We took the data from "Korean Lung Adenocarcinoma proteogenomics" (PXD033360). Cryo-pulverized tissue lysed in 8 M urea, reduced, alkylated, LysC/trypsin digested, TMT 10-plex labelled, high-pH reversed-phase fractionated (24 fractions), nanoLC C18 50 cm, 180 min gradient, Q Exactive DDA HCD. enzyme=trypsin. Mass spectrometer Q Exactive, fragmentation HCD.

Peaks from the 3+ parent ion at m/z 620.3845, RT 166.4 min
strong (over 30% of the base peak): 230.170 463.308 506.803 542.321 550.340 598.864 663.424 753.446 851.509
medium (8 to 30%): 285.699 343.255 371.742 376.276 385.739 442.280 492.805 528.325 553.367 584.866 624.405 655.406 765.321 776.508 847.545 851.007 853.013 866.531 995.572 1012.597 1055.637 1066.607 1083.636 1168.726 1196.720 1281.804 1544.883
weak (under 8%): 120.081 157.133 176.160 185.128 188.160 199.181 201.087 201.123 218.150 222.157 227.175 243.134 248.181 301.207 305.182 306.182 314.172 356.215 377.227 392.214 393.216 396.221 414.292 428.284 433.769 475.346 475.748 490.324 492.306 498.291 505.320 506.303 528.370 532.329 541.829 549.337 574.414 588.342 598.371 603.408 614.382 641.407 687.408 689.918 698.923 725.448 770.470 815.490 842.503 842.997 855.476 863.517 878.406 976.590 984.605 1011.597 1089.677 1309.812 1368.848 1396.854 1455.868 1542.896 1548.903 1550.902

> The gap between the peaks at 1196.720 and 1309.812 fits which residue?
The gap is 113.092, which matches leucine or isoleucine (L/I), residue mass 113.084.

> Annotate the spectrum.
157.13: AL-CO internal
185.13: AL internal
199.18: LL-CO internal
201.09: AE internal
201.12: LS internal
227.18: LL internal
230.17: cleaved tag
243.13: EL internal
285.70: b3++
301.21: b1+
314.17: AEL internal
376.28: y1+
377.23: b5-NH3++
385.74: b5++
414.29: b2+
433.77: b6-NH3++
442.28: b6++
463.31: y2+
498.29: b7-NH3++
506.80: b7++
532.33: y3-H2O+
542.32: b8++
550.34: y3+
553.37: b3-NH3+
598.86: b9++
614.38: p-H2O+++
624.41: b4-NH3+
655.41: b10++
663.42: y4+
689.92: b11-H2O++
698.92: b11++
753.45: b5-NH3+
770.47: b5+
776.51: y5+
847.55: y6+
866.53: b6-NH3+
976.59: y7+
984.61: a7+
995.57: b7-NH3+
1012.60: b7+
1055.64: a8+
1066.61: b8-NH3+
1083.64: b8+
1089.68: y8+
1168.73: a9+
1196.72: b9+
1281.80: a10+
1309.81: b10+

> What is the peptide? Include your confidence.
(+229.16)-ALRAELEALLSSK(+229.16) 99%

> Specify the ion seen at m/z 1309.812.
What appears at m/z 1309.812 is b10+, namely the first 10 residues (ALRAELEALL), charge 1+.